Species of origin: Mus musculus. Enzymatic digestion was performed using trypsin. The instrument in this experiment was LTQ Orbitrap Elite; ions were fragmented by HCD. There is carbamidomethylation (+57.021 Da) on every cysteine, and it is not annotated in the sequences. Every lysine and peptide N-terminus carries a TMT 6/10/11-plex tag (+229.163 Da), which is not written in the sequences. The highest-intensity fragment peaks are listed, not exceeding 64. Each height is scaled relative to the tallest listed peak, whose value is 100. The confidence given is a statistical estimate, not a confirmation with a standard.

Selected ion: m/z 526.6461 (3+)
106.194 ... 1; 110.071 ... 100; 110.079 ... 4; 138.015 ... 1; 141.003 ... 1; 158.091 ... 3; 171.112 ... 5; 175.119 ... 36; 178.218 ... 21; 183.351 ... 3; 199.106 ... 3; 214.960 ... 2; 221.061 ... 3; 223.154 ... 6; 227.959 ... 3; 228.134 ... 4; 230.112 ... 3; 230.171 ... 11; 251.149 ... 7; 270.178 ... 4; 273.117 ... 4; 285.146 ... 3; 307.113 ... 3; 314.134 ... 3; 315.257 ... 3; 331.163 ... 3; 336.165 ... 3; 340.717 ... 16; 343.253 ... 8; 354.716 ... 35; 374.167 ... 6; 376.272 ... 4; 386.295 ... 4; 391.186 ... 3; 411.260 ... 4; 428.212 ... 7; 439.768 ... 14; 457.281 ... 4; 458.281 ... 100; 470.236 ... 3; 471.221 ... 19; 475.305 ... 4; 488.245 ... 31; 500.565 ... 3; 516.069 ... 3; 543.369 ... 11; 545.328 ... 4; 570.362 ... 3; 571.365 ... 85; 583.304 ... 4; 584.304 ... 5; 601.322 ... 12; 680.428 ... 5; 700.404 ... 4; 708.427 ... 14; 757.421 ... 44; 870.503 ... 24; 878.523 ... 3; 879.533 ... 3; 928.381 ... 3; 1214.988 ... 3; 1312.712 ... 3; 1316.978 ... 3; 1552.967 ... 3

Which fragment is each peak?
175.119 y1; 488.245 y4; 700.404 y6; 757.421 y7; 870.503 y8; 343.253 b1; 458.281 b2; 571.365 b3; 708.427 b4; 354.716 b4++; 411.260 b5++; 878.523 b6; 439.768 b6++; 158.091 y1-NH3; 273.117 y2-NH3; 374.167 y3-NH3; 470.236 y4-H2O; 471.221 y4-NH3; 584.304 y5-NH3; 315.257 a1; 543.369 a3; 680.428 a4; 171.112 int(LG); 199.106 int(PT); 223.154 int(LH-CO); 251.149 int(LH); 314.134 int(PTD); 110.071 immonium H; 230.171 intact tag

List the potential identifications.
- LDLHLGVLPTDR - 99%

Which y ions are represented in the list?
y1, y4, y6, y7 and y8.